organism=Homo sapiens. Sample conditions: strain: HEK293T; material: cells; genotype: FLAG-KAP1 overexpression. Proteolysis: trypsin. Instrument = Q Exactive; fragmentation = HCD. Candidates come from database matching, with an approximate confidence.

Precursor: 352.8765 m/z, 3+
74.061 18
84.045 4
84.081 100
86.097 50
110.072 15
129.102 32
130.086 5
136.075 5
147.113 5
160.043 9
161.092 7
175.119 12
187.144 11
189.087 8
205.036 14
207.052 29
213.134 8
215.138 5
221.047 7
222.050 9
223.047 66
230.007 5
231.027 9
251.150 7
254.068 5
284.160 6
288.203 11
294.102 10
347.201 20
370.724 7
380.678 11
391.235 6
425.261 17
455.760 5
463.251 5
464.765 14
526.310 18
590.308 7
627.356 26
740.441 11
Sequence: KSTLTTHLR
Match confidence: 99%
Modified residues: none; Monoisotopic mass: 1055.6087 Da; Mass error: -1.0 ppm; Bonds covered: 7 of 8; Protein match: Zinc finger protein 12 (ZNF12, P17014); Protein positions: 421-429; Protein's organism: Homo sapiens; Neutral mass: 1055.608 Da; Order taken from the database: S2-T3
Labelled peaks:
74.061 18 Imm-T
84.045 4 n/a
84.081 100 Imm-K-NH3
86.097 50 Imm-L/I
110.072 15 Imm-H
129.102 32 n/a
130.086 5 n/a
136.075 5 n/a
147.113 5 n/a
160.043 9 n/a
161.092 7 n/a
175.119 12 y(1)
187.144 11 n/a
189.087 8 n/a
205.036 14 n/a
207.052 29 n/a
213.134 8 y(3)++
215.138 5 n/a
221.047 7 n/a
222.050 9 n/a
223.047 66 n/a
230.007 5 n/a
231.027 9 n/a
251.150 7 n/a
254.068 5 n/a
284.160 6 n/a
288.203 11 y(2)
294.102 10 n/a
347.201 20 prec-NH3+++
370.724 7 y(6)++
380.678 11 n/a
391.235 6 n/a
425.261 17 y(3)
455.760 5 y(8)-H2O++
463.251 5 n/a
464.765 14 y(8)++
526.310 18 y(4)
590.308 7 n/a
627.356 26 y(5)
740.441 11 y(6)